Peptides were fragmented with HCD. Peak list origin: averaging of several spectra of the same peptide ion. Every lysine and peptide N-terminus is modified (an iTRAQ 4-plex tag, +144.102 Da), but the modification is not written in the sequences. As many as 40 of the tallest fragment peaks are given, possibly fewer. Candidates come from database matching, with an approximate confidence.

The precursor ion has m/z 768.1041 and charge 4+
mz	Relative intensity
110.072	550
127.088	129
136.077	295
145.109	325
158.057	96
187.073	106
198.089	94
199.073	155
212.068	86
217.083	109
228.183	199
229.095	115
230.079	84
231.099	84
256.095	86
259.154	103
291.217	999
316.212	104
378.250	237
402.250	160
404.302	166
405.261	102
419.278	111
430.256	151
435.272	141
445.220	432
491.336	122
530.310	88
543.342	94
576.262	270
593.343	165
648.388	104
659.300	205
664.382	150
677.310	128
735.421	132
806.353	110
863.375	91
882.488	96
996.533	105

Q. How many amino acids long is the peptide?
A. Number of residues: 25.

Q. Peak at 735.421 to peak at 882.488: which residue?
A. The spacing comes out at 147.067. That corresponds to phenylalanine (F), residue mass 147.068.

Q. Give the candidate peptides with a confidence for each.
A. NGEMTEGSESDVGELQEHNFSTQQK
Conf.: near certain
Other possibilities: nothing close

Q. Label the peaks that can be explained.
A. 110.072 immonium H, 145.109 whole tag, 187.073 internal GE, 199.073 internal SE-18, 217.083 internal SE, 231.099 internal TE, 259.154 b1, 291.217 y1, 402.250 y2-17, 419.278 y2, 445.220 b3, 530.310 y3-17, 576.262 b4, 648.388 y4, 659.300 b5-18, 677.310 b5, 735.421 y5, 806.353 b6, 863.375 b7, 882.488 y6, 996.533 y7

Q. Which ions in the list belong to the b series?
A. b1, b3, b4, b5, b6 and b7.

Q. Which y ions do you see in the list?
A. y1, y2, y4, y5, y6 and y7.

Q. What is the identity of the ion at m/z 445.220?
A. m/z 445.220: b3, the first 3 residues (NGE), charge 1+.